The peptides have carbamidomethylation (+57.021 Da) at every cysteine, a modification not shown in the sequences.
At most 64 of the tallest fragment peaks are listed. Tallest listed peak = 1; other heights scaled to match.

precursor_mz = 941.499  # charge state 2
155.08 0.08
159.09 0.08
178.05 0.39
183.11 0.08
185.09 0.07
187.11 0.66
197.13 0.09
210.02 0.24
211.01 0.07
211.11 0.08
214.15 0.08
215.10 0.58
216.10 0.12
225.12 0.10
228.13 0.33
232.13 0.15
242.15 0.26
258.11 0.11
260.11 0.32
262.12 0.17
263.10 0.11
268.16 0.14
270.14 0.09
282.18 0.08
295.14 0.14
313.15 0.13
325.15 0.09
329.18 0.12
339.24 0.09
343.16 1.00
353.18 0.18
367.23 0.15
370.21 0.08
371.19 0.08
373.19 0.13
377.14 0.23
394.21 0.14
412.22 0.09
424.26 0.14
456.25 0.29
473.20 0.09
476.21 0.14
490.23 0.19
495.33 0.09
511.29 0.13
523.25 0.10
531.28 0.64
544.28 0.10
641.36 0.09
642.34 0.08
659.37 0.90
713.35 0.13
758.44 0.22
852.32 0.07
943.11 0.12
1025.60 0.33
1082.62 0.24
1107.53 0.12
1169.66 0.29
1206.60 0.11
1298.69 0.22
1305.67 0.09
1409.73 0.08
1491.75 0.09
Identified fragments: y5 531.28, y6 659.37, y7 758.44, y10 1025.60, y11 1082.62, y12 1169.66, y13 1298.69, b2 215.10, b3 343.16, b4 456.25, b6 713.35, y3-18 329.18, y6-18 641.36, y6-17 642.34, y14-17 1409.73, b3-18 325.15, b11-17 1107.53, b12-17 1206.60, a2 187.11, GP internal 155.08, PS internal 185.09, QL-28 internal 214.15, SQ internal 216.10, VQ internal 228.13, QL internal 242.15, QE internal 258.11, PGL internal 268.16, PSQ-18 internal 295.14, PSQ internal 313.15, LQE-18 internal 353.18, PGLV internal 367.23, QLQ internal 370.21, LQE internal 371.19, PGLVK internal 495.33
Candidate: DVQLQESGPGLVKPSQSL
Match confidence: highly likely
Next best: DVQLQESGPGLVKPSQSI [less likely]
Modified residues: none | Chemical formula: C81H136N22O29 | Observed mass: 1880.983 Da | Peptide ends: one end was not made by the enzyme

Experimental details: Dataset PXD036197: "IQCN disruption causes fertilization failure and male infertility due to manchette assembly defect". In terms of species, the sample is from Mus musculus. Conditions of this sample: strain: C57BL/6J; material: testis; time: 8 weeks of age; extract: calmodulin immunoprecipitation eluate. Peptides were produced with trypsin as the protease. For these measurements the instrument was Q Exactive HF. Multiply charged fragments may be listed at their singly charged m/z, since the data were charge-deconvoluted.